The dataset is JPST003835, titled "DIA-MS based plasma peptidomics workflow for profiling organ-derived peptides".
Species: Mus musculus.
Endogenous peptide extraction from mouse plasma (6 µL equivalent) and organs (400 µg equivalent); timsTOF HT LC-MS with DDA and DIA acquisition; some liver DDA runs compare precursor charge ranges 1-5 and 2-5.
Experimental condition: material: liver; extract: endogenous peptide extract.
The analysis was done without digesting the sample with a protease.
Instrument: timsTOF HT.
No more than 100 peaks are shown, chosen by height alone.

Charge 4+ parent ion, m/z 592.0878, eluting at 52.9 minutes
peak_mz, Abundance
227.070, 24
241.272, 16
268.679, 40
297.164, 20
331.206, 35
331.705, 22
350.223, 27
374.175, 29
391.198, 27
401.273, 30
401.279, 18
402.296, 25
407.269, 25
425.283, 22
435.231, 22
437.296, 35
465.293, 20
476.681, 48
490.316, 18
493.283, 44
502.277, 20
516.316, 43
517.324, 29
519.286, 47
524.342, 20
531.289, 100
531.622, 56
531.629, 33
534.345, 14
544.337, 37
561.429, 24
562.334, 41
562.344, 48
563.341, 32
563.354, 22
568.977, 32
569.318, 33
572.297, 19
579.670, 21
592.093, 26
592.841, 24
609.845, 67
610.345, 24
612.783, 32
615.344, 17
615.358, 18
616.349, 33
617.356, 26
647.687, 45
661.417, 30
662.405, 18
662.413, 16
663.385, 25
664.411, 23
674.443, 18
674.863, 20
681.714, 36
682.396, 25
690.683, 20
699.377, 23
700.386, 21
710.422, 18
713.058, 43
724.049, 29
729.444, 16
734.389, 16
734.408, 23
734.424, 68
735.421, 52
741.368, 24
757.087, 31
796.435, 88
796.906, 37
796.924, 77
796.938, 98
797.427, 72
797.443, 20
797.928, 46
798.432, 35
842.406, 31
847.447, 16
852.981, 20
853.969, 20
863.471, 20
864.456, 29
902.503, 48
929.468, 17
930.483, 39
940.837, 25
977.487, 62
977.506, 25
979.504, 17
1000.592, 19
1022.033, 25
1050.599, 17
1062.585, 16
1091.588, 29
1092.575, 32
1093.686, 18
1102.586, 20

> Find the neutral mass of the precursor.
Subtract 1.00728 from the m/z and multiply the result by 4: 2364.322 Da.

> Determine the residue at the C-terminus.
Arginine (R).

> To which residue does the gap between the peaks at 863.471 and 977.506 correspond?
That is a gap of 114.035, so it matches asparagine (N) (residue mass 114.043).

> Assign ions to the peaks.
331.206 b6(2+), 331.705 b6(2+) isotope, 350.223 internal-HVL, 407.269 b4-18, 425.283 b4, 516.316 y4, 531.289 y13(3+), 531.622 y13(3+) isotope, 534.345 a5, 562.334 b5, 563.341 b5 isotope, 568.977 y14(3+), 592.093 p(4+), 609.845 y10(2+), 610.345 y10(2+) isotope, 647.687 y16(3+), 661.417 b6, 663.385 y5, 734.424 y6, 735.421 y6 isotope, 796.435 y13(2+), 796.938 y13(2+) isotope, 797.443 y13(2+) 2nd isotope, 852.981 y14(2+), 863.471 y7, 902.503 y15(2+), 977.506 y8, 1000.592 b9-18

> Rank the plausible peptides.
PLITHVLPFEKINEAFDLLR
How sure: almost certain

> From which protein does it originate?
Alcohol dehydrogenase 1 (Adh1, P00329), residues 345 to 364.

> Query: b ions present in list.
b4, b5 and b6.